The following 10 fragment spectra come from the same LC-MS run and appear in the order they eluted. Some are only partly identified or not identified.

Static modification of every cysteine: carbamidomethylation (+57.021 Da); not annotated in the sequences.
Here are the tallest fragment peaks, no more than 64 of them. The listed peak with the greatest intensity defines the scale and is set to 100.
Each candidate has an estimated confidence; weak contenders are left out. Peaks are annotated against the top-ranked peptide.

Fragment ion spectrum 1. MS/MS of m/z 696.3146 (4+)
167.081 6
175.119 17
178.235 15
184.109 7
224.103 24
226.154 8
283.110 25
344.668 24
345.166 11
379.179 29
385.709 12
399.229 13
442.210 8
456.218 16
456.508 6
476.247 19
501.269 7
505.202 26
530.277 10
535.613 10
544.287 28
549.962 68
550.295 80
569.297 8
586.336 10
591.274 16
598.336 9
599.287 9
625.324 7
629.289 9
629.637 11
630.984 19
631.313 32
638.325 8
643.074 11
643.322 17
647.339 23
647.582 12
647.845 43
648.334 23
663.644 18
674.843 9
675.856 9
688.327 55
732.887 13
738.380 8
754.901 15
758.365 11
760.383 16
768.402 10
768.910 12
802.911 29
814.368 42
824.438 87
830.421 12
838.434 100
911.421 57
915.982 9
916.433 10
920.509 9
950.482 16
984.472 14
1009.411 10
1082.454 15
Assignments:
y1 +R	175.119
y4 +ETA	476.247
y5 +D	591.274
y6 +P	688.327
y6^2	344.668
y9 +PGS[+79.9663]	1009.411
y9^2	505.202
b16^2	732.887
b17^2 +A	768.402
y7-H3PO4^2	379.179
y8-H3PO4	814.368
y9-H3PO4	911.421
y9-H3PO4^2	456.218
b18-H3PO4^2	802.911
b19-H3PO4^2	838.434
b17^2+i	768.910
Possible identities:
1. KGGALREERPGAAGGGAS[+79.9663]APGS[+79.9663]PDETAR [probable, 90%]
Modifications: phosphorylation on S18 and phosphorylation on S22; Cleavages seen: 7 of 27; Taxon: Mus musculus

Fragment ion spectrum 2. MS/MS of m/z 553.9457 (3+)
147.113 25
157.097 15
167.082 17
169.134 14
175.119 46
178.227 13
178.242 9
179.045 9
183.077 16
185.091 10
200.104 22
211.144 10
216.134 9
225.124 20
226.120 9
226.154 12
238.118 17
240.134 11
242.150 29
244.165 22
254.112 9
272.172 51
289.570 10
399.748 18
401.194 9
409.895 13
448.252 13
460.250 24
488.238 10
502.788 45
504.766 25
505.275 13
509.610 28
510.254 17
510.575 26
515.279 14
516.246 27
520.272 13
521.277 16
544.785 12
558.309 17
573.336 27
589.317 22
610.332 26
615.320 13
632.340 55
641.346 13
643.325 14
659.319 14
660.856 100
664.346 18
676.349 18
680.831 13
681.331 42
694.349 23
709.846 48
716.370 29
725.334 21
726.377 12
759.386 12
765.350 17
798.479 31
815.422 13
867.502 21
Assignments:
y1 +R	175.119
y4 +GVE	460.250
y5 +L	573.336
y7 +PK	798.479
y7^2	399.748
y11^2	659.319
y12^2 +T	709.846
b2 +LQ	242.150
y8-H3PO4	867.502
y9-H3PO4^2	502.788
y11-H3PO4^2	610.332
y12-H3PO4^2	660.856
y13-NH3^2	765.350
b2-NH3	225.124
Possible identities:
1. LQTSQHS[+79.9663]PKLGVER [confident, 99%]
Modifications: phosphorylation on S7; Cleavages seen: 6 of 13; Taxon: Mus musculus

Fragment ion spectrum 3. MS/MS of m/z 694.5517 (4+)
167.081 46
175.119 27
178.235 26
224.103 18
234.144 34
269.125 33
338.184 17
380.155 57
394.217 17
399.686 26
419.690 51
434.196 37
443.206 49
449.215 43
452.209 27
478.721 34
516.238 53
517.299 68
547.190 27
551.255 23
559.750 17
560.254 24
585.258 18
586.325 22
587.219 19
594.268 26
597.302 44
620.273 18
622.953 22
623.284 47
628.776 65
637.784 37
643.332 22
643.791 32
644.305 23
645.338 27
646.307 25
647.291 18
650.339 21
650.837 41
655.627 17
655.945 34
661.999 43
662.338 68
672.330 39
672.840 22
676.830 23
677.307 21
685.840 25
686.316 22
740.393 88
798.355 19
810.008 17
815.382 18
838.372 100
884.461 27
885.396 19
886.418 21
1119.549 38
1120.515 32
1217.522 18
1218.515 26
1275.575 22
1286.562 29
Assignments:
y2 +SK	234.144
y5 +PSV	517.299
y8 +PGS[+79.9663]	838.372
y8^2	419.690
y11 +PGQ	1120.515
b10^2	452.209
b12^2 +AG	516.238
b13^2 +S	559.750
y6-H3PO4	586.325
y8-H3PO4	740.393
y13-H3PO4^2	643.791
b9-H2O	798.355
b9-H2O^2	399.686
b10-H2O	885.396
b10-H2O^2	443.206
b11-H2O^2	478.721
b14-H2O^2	594.268
b15-H2O^2	637.784
internal-PS[+79.9663]PGQ	547.190
b13^2+i	560.254
Possible identities:
1. GAHAHSGPTSAGSSSVPS[+79.9663]PGQPGS[+79.9663]PSVSK [possible, 40%]
2. GAHAHSGPTSAGSS[+79.9663]SVPSPGQPGS[+79.9663]PSVSK [unlikely, 20%]
3. GAHAHSGPTSAGSSS[+79.9663]VPSPGQPGS[+79.9663]PSVSK [unlikely, 15%]
4. GAHAHSGPTSAGS[+79.9663]SSVPSPGQPGS[+79.9663]PSVSK [unlikely, 5%]
5. other [unlikely, 20%]

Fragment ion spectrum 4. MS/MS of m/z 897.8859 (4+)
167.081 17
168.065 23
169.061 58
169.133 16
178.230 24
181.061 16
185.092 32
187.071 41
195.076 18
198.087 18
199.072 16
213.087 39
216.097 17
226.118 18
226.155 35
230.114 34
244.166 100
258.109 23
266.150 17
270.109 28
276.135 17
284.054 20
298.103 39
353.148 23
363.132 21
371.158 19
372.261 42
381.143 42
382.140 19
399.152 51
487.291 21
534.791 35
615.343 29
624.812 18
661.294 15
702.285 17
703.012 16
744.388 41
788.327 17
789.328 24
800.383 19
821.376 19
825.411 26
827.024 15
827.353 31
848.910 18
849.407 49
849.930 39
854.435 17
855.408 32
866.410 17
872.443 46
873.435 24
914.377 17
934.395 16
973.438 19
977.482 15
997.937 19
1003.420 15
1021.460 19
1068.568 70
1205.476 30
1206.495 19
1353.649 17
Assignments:
y2 +PK	244.166
y3 +K	372.261
y4 +D	487.291
y5 +Q	615.343
y6 +E	744.388
y7 +Q	872.443
y9 +PV	1068.568
y9^2	534.791
y17^2	1021.460
b2 +EG	187.071
y2-H2O	226.155
y7-H2O	854.435
y7-NH3	855.408
b2-H2O	169.061
b3-H2O	298.103
b4-H2O	399.152
Possible identities:
1. EGETQSGTFEHESQSDFQNSQS[+79.9663]PVQEQDKPK [possible, 40%]
2. EGETQSGTFEHESQSDFQNS[+79.9663]QSPVQEQDKPK [unlikely, 15%]
3. EGETQSGTFEHESQS[+79.9663]DFQNSQSPVQEQDKPK [unlikely, 15%]
4. EGETQSGTFEHES[+79.9663]QSDFQNSQSPVQEQDKPK [unlikely, 10%]
5. other [unlikely, 20%]

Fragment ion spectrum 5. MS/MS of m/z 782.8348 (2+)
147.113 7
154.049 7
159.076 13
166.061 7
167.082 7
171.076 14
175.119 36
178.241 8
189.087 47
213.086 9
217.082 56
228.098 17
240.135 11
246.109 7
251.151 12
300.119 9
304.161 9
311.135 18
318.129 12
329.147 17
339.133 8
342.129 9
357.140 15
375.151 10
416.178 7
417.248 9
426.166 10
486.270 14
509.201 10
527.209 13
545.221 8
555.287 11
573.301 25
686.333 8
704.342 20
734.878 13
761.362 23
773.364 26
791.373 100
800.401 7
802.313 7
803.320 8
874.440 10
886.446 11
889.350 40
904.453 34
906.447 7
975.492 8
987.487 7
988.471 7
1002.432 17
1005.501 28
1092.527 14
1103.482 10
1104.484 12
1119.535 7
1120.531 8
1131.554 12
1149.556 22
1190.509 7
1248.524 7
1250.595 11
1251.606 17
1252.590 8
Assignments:
y1 +R	175.119
y2 +E	304.161
y3 +L	417.248
y6 +MSS[+79.9663]	802.313
y7 +S	889.350
y8 +I	1002.432
y9 +T	1103.482
y10 +S	1190.509
b2 +SE	217.082
b3 +T	318.129
b4 +G	375.151
y4-H3PO4	486.270
y5-H3PO4	573.301
y6-H3PO4	704.342
y7-H3PO4	791.373
y8-H3PO4	904.453
y9-H3PO4	1005.501
y10-H3PO4	1092.527
y11-H3PO4	1149.556
y12-H3PO4	1250.595
b3-H2O	300.119
b4-H2O	357.140
b6-H2O	545.221
a2	189.087
internal-TG	159.076
internal-TGS-H2O	228.098
internal-TGS	246.109
y9+i	1104.484
Possible identities:
1. SETGSTISMSS[+79.9663]LER [probable, 90%]
2. SETGSTISMS[+79.9663]SLER [unlikely, 10%]
Modifications: phosphorylation on S11; Cleavages seen: 10 of 13

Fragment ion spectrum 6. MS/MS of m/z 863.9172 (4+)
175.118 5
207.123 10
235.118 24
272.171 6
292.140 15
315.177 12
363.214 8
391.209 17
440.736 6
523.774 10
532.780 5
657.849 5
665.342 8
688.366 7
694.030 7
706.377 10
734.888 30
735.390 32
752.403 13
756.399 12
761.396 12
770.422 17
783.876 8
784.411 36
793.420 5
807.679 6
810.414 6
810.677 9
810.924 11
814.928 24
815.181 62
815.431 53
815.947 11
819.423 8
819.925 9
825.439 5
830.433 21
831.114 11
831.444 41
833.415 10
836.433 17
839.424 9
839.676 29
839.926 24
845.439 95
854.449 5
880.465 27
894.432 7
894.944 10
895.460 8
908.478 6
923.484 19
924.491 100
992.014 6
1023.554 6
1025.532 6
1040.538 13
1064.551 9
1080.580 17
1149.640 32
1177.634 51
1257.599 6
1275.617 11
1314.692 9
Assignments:
y1 +R	175.118
y2 +P	272.171
y18^2	894.432
b3 +ASR	315.177
b12	1275.617
b15^2 +PHG	783.876
b16^2 +V	833.415
y16-H3PO4^2	761.396
y18-H3PO4^2	845.439
y20-H3PO4^2	923.484
y21-H3PO4^2	992.014
y22-H3PO4^2	1040.538
b8-H3PO4	752.403
b9-H3PO4	880.465
b9-H3PO4^2	440.736
b11-H3PO4	1064.551
b11-H3PO4^2	532.780
b12-H3PO4	1177.634
b12-H2O	1257.599
b14-H3PO4^2	706.377
b15-H3PO4^2	734.888
b16-H3PO4^2	784.411
parent-H3PO4^4	839.424
internal-PHG	292.140
internal-PHGV	391.209
b15-H3PO4^2+i	735.390
parent-H3PO4^4+i	839.676
parent-H3PO4^4+2i	839.926
Possible identities:
1. ASRPLSAS[+79.9663]QPSLPHGVPAPSPAASARPASSST[+79.9663]PR [unlikely, 10%]
2. ASRPLS[+79.9663]ASQPSLPHGVPAPSPAASARPASSST[+79.9663]PR [unlikely, 10%]
3. ASRPLSAS[+79.9663]QPSLPHGVPAPSPAASARPASS[+79.9663]STPR [unlikely, 10%]
4. ASRPLSAS[+79.9663]QPSLPHGVPAPSPAASARPASSS[+79.9663]TPR [unlikely, 10%]
5. other [possible, 60%]

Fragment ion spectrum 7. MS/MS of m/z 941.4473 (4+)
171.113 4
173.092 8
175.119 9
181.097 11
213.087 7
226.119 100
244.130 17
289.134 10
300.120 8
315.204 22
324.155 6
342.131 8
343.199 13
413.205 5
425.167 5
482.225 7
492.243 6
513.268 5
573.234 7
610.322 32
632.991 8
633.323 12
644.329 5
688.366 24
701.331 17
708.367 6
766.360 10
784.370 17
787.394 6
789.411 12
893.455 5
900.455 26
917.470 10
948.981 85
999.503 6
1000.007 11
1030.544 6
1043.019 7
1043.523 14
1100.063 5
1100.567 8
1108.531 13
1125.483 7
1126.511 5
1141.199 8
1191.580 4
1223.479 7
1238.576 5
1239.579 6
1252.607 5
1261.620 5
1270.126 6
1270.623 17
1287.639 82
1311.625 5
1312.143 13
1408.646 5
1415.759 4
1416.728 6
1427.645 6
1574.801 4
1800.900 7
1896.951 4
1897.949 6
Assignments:
y1 +R	175.119
y4 +TSE	492.243
y6 +PV	688.366
y7 +T	789.411
y8 +Q	917.470
y9 +L	1030.544
y11 +PC	1287.639
y11^2	644.329
y12^2 +K	708.367
y16^2	900.455
y17 +P	1896.951
y17^2	948.981
y17^3	632.991
y18^2 +T	999.503
y19^2 +S	1043.019
y23^2	1270.126
b2 +AT	173.092
b3 +A	244.130
b4 +V	343.199
b10	1043.523
b23^2	1238.576
y11-NH3	1270.623
y23-NH3^2	1261.620
b3-H2O	226.119
a4	315.204
internal-AV	171.113
internal-PD	213.087
internal-CK	289.134
internal-PDS	300.120
internal-PPE	324.155
internal-PED	342.131
internal-PDSL	413.205
internal-PPEGT	482.225
internal-PEGTK	513.268
internal-PDSLC	573.234
internal-PPEGTK	610.322
internal-PDSLCK	701.331
y17^3+i	633.323
y18^2+i	1000.007
y17+i	1897.949
Possible identities:
1. ATAVPDSLCKT[+79.9663]PEDISTPPEGTKPCLQTPVTSER [probable, 90%]
2. ATAVPDS[+79.9663]LCKTPEDISTPPEGTKPCLQTPVTSER [unlikely, 10%]
Modifications: phosphorylation on T11; Cleavages seen: 17 of 33; Taxon: Mus musculus

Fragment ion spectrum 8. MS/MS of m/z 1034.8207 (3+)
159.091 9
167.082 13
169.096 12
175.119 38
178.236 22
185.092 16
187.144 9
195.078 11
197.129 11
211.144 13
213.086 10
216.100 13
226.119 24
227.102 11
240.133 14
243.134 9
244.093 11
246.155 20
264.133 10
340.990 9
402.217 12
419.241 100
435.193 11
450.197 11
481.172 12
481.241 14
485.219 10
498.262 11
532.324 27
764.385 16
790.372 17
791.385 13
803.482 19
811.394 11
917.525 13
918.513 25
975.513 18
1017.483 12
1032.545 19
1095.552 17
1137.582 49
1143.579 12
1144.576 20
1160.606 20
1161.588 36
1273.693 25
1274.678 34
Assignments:
y1 +R	175.119
y3 +PF	419.241
y4 +I	532.324
y7 +GTI	803.482
y8 +N	917.525
y9 +D	1032.545
y10 +Q	1160.606
y11 +I	1273.693
b5	481.241
y3-NH3	402.217
y10-NH3	1143.579
Possible identities:
1. PGPTQTLS[+79.9663]PNGENNNDIIQDNGTIIPFR [likely, 70%]
2. PGPTQT[+79.9663]LSPNGENNNDIIQDNGTIIPFR [unlikely, 20%]
Taxon: Mus musculus

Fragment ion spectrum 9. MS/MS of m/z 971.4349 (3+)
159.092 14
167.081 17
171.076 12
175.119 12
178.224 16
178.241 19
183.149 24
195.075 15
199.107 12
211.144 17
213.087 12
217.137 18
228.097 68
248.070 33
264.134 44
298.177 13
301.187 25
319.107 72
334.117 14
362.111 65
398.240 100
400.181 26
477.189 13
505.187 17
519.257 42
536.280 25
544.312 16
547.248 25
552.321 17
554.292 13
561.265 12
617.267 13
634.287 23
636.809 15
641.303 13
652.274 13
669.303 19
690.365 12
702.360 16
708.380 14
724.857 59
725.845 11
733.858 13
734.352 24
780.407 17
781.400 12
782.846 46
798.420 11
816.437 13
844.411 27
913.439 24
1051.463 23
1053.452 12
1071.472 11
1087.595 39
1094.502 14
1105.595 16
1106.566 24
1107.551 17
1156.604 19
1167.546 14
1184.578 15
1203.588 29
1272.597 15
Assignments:
y3 +PGK	301.187
y4 +P	398.240
y6 +SS[+79.9663]	652.274
y11	1203.588
y14^2 +PPS[+79.9663]	782.846
b2 +SC	248.070
b3 +A	319.107
b4 +W	505.187
y6-H3PO4	554.292
y8-H3PO4	798.420
y12-H3PO4	1272.597
y12-H3PO4^2	636.809
y14-H3PO4^2	733.858
a4	477.189
internal-SPL	298.177
internal-PPS[+79.9663]	362.111
internal-PTSN	400.181
internal-PTSNF	547.248
internal-PPIMI	552.321
internal-PTSNFS	634.287
internal-PLPPS[+79.9663]P	669.303
imm W	159.092
Possible identities:
1. SCAWPTSNFSPLPPS[+79.9663]PPIMISS[+79.9663]PPGK [possible, 45%]
2. SCAWPTSNFSPLPPS[+79.9663]PPIMIS[+79.9663]SPPGK [possible, 40%]
Taxon: Mus musculus

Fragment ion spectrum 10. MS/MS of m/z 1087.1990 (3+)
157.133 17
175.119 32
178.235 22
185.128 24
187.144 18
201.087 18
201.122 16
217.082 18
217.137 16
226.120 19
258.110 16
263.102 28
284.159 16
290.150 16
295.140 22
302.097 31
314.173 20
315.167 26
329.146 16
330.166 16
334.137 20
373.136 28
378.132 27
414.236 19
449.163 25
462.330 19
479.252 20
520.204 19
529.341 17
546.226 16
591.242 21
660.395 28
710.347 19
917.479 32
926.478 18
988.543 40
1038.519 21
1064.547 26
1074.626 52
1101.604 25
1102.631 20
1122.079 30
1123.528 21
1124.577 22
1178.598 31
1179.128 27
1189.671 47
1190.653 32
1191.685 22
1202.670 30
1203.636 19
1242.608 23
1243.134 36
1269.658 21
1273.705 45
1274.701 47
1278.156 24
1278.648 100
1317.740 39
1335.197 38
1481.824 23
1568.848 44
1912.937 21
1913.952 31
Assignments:
y9	917.479
y10 +A	988.543
y11 +L	1101.604
y12 +T	1202.670
y13 +A	1273.705
y21^2	1124.577
b2 +LS	201.122
b3 +N	315.167
b4 +V	414.236
y13+i	1274.701
Possible identities:
1. LSNVSS[+79.9663]SGSINLLES[+79.9663]PQLATLAEDVTAALAK [unlikely, 25%]
2. LSNVSSS[+79.9663]GSINLLES[+79.9663]PQLATLAEDVTAALAK [unlikely, 25%]
3. LSNVS[+79.9663]SSGSINLLES[+79.9663]PQLATLAEDVTAALAK [unlikely, 20%]
4. LSNVSSSGS[+79.9663]INLLES[+79.9663]PQLATLAEDVTAALAK [unlikely, 10%]
5. other [unlikely, 20%]
Taxon: Mus musculus

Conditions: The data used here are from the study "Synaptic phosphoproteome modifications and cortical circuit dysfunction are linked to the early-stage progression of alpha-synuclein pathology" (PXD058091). Source organism: Mus musculus. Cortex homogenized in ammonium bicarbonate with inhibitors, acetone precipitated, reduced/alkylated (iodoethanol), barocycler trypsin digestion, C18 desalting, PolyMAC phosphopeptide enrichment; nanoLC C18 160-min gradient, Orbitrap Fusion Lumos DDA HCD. Sample details: strain: C57; material: sensorimotor cortex homogenate; treatment: monomeric alpha-synuclein (control); time: 3 months post-injection; extract: phosphopeptide enrichment (PolyMAC). The digesting enzyme was trypsin. Setup: Orbitrap Fusion Lumos, HCD.